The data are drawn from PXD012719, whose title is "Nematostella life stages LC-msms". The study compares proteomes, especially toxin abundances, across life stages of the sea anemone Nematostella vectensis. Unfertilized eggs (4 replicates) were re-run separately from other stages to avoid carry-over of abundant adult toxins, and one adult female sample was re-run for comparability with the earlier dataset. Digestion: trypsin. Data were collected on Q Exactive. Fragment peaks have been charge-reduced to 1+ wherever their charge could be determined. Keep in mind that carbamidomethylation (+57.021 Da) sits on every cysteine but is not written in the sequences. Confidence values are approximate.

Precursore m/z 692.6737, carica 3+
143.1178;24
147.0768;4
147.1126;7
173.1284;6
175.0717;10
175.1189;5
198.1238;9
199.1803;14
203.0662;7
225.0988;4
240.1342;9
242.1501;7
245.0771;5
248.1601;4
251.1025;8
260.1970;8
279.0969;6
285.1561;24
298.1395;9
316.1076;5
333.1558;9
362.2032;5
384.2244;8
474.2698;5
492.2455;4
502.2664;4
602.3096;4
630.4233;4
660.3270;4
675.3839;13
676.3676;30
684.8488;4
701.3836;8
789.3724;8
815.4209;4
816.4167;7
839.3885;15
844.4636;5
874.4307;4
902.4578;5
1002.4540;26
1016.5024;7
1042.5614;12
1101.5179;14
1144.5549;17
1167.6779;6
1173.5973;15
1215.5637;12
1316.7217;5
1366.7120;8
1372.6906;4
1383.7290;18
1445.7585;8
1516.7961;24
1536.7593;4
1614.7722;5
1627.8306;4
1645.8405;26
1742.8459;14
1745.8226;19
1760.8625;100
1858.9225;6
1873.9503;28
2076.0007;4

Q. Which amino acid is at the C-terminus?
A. Lysine, i.e. K.

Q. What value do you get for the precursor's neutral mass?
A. Using (m/z − 1.00728) × 3, the mass is 2074.999 Da.

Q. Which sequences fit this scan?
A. DSIDEAEERESNAKLELK, probability 99%

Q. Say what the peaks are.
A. 1760.8625 (y15), 1873.9503 (y16), 1645.8405 (y14), 1516.7961 (y13), 1742.8459 (y15-H2O), 175.0717 (a2), 298.1395 (b3-H2O), 260.1970 (y2), 1445.7585 (y12), 203.0662 (b2), 147.1126 (y1), 1316.7217 (y11), 1627.8306 (y14-H2O), 2076.0007 (p), 630.4233 (y5)

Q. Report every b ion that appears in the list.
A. b2.